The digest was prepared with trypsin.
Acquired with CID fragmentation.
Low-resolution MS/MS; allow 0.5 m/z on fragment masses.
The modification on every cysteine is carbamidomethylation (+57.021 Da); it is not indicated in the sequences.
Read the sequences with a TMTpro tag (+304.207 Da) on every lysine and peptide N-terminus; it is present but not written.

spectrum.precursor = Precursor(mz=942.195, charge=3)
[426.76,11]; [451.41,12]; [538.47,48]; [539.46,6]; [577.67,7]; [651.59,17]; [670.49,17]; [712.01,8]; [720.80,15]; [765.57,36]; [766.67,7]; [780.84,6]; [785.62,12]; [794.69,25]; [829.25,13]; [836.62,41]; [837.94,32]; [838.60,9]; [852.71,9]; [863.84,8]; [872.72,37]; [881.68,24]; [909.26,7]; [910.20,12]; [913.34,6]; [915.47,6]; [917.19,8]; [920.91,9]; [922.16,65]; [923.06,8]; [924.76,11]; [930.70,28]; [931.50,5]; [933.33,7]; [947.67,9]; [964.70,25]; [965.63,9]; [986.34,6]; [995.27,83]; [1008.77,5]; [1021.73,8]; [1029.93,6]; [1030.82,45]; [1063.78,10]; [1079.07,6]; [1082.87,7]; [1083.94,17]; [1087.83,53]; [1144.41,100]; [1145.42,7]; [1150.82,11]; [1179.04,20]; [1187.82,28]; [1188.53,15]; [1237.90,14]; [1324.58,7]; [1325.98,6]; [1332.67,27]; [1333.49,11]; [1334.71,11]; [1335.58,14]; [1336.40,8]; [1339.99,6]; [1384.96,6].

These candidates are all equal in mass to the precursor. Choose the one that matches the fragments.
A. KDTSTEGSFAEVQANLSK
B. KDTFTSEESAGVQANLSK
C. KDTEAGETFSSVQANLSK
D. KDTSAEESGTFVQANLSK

Answer: C (KDTEAGETFSSVQANLSK).

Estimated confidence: 0.99
Ions assigned: 451.41 -> y1; 538.47 -> y2; 651.59 -> y3; 765.57 -> y4; 836.62 -> y5; 964.70 -> y6; 1063.78 -> y7; 1150.82 -> y8; 1237.90 -> y9; 1384.96 -> y10; 852.71 -> b2; 1082.87 -> b4; 577.67 -> b5 2+; 1339.99 -> b7; 670.49 -> b7 2+; 794.69 -> b9 2+; 837.94 -> b10 2+; 881.68 -> b11 2+; 995.27 -> b13 2+; 1030.82 -> b14 2+; 1087.83 -> b15 2+; 1144.41 -> b16 2+; 1187.82 -> b17 2+; 947.67 -> y6-NH3; 785.62 -> b9-H2O 2+; 829.25 -> b10-H2O 2+; 922.16 -> b12-H2O 2+; 1021.73 -> b14-H2O 2+; 539.46 -> y2 isotope; 766.67 -> y4 isotope; 965.63 -> y6 isotope